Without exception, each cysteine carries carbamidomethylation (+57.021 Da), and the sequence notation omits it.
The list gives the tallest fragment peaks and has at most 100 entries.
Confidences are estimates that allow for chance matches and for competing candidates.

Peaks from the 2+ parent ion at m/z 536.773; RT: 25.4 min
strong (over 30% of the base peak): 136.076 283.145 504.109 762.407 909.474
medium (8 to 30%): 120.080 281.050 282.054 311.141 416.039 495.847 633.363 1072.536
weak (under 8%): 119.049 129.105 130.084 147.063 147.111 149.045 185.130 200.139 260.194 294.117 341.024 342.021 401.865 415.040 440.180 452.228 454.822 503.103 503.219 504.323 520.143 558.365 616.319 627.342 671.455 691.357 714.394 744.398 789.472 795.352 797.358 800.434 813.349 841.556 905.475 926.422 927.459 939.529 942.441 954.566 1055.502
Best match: YFEEMLLK, probability 99%
Calculated mass: 1071.5311 Da
Matched intensity: 64%
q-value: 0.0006
Neutral mass: 1071.531 Da
Fragment annotation: 147.111 = y1 | 260.194 = y2 | 504.323 = y4 | 633.363 = y5 | 762.407 = y6 | 909.474 = y7 | 311.141 = b2 | 440.180 = b3 | 813.349 = b6 | 926.422 = b7 | 130.084 = y1-17 | 744.398 = y6-18 | 795.352 = b6-18 | 283.145 = a2 | 1072.536 = precursor | 503.219 = EEML internal | 120.080 = imm F | 136.076 = imm Y

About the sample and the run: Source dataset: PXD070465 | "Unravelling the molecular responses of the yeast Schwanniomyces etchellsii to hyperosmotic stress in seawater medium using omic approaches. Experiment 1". The enzyme used for digestion was trypsin. MS instrument: TripleTOF 6600+.